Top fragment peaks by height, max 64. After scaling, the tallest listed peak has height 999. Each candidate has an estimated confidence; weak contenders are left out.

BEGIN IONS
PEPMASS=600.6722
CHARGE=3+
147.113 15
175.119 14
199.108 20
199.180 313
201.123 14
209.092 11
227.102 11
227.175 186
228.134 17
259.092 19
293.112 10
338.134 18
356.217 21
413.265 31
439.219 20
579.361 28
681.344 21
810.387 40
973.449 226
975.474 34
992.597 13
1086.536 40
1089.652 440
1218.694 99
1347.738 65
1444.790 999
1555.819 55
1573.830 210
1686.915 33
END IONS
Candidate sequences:
  LLEPEEPGLSRPPLPR, probability 99%
PTMs: none
Elemental formula: C81H134N22O24
Precursor mass error: +0.4 ppm
Cleavages seen: 9 of 15
Protein match: Afadin (Afdn, Q9QZQ1)
Protein positions: 1673-1688
Taxon: Mus musculus
Residues whose order the peaks leave open: G8-R11, P12-P15
Explained peaks:
y1 175.12
EP-CO internal 199.11
a2 199.18
LS internal 201.12
EP-H2O internal 209.09
EP internal 227.10
b2 227.18
EE internal 259.09
b3 356.22
y5 579.36
y9 992.60
y10 1089.65
y11 1218.69
y12 1347.74
y13 1444.79
y14-H2O 1555.82
y14 1573.83
y15 1686.92

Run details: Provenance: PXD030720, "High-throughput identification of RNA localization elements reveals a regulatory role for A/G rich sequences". The origin of the sample is Mus musculus. Sample conditions: material: RNA pull-down eluate from differentiated neuronal cell lysate; extract: desthiobiotinylated RNA affinity purification. For digestion, trypsin was used. Instrument used: Q Exactive HF. Note that fragments of known charge are reported as if singly charged.